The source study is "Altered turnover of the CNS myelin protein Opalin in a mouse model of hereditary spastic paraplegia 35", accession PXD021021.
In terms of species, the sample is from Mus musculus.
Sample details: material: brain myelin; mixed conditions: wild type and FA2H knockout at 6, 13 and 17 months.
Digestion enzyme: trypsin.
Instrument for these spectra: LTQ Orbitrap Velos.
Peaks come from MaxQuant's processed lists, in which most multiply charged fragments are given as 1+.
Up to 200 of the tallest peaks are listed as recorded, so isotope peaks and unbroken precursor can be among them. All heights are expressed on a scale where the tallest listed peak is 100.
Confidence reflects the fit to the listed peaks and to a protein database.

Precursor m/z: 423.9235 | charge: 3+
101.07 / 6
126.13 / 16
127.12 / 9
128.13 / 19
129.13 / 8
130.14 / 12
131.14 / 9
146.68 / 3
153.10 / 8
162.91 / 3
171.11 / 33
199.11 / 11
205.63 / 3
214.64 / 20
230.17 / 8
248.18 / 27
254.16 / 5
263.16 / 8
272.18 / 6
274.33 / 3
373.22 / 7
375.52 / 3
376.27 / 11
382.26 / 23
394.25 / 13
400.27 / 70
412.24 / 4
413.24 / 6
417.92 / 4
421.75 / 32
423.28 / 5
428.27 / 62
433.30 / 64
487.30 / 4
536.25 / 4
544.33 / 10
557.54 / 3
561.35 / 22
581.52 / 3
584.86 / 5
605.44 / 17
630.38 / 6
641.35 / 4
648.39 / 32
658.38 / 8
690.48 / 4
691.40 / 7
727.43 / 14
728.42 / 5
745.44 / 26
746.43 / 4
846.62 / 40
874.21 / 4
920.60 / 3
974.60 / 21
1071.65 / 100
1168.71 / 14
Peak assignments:
376.27,y1 +K[TMT6plex]
433.30,y2 +G
561.35,y3 +Q
648.39,y4 +S
745.44,y5 +P
373.22,y5 2+
421.75,y6 2+ +P
428.27,b2 +[TMT6plex]-TP
544.33,y3-NH3
727.43,y5-H2O
728.42,y5-NH3
413.24,y6-NH3 2+
691.40,b5-H2O
400.27,a2
417.92,p-H2O 3+
101.07,imm. Q
230.17,cleaved tag
126.13,reporter
127.12,reporter
128.13,reporter
129.13,reporter
130.14,reporter
131.14,reporter
Ranked matches:
1. [TMT6plex]-TPPPSQGK[TMT6plex], 0.98
PTMs: a TMT 6/10/11-plex tag on the N-terminus and a TMT 6/10/11-plex tag on K8
Elemental formula: C51[13C]8H98N12[15N]2O16
Calculated monoisotopic mass: 1268.7494 Da
Error: -0.6 ppm
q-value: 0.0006
Protein match: Myelin basic protein (Mbp, P04370)
Location: 229-236
Measured neutral mass: 1268.749 Da